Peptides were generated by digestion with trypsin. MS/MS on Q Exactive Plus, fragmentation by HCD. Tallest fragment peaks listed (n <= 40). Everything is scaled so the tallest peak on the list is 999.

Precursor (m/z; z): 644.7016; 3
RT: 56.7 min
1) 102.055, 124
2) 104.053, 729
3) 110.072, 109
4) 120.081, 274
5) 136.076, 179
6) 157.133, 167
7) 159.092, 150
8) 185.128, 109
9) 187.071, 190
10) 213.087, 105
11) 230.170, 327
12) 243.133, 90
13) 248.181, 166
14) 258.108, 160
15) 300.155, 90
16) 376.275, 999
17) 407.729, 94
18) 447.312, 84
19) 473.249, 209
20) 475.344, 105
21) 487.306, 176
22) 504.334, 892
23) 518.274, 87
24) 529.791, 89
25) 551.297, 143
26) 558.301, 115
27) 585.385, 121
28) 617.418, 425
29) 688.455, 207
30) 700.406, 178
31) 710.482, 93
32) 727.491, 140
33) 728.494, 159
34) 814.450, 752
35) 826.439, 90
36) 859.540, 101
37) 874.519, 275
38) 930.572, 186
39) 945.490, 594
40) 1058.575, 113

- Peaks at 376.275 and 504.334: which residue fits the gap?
  Gap of 128.059 observed, consistent with residue mass 128.059 for glutamine (Q).

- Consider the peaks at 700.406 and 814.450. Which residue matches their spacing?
  The gap is 114.044, which matches asparagine (N), residue mass 114.043.

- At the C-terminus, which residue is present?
  K, lysine.

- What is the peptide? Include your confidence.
  (tmt)-ELLDNMLGEALQK(tmt)
Certainty: very high

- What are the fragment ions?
  376.275 → y(1)
504.334 → y(2)
814.450 → b(5)
104.053 → imm(M)
945.490 → b(6)
617.418 → y(3)
230.170 → intact tag
874.519 → y(6)
688.455 → y(4)
187.071 → internal GE
700.406 → b(4)
487.306 → y(2)-17
157.133 → internal AL-28
258.108 → internal GEA
102.055 → imm(E)
585.385 → b(3)
1058.575 → b(7)
185.128 → internal AL
300.155 → internal LGE

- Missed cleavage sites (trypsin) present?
  No site was missed.